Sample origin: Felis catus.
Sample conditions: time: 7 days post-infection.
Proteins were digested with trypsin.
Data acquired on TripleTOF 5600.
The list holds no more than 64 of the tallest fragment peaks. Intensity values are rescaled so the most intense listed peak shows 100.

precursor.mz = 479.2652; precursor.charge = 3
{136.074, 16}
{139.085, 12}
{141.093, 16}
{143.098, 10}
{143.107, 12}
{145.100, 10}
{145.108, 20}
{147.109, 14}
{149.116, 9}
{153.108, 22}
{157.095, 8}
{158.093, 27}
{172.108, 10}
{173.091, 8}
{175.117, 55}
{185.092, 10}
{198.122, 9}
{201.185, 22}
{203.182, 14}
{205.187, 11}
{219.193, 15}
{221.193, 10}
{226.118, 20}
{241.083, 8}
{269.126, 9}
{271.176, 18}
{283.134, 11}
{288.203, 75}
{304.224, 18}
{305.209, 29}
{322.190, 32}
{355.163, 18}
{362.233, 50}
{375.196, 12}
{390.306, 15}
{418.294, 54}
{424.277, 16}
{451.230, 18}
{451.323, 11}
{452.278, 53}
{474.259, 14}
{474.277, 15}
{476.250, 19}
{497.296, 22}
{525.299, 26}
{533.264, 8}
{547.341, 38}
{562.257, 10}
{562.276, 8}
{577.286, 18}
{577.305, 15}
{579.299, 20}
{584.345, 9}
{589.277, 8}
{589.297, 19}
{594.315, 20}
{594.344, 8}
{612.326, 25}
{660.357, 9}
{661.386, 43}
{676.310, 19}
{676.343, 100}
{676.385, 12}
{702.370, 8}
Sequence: [iTRAQ8plex]-IENVPQEFR (firm)
Elemental formula: C57[13C]7H102N17[15N]O19; Calculated mass: 1434.7774 Da; Mass error: -2.5 ppm; Bonds covered: 8 of 8; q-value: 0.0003; Protein match: IF rod domain-containing protein (SYNM, A0ABI7WH75); Protein positions: 330-338; Species: Felis catus
Fragment assignments: {"y1": 175.117, "y2": 322.190, "y3": 451.230, "y3 2+": 226.118, "y4": 579.299, "y5": 676.343, "b1": 418.294, "b2": 547.341, "b3": 661.386, "y1-NH3": 158.093, "y4-NH3": 562.257, "a1": 390.306, "int PQE": 355.163}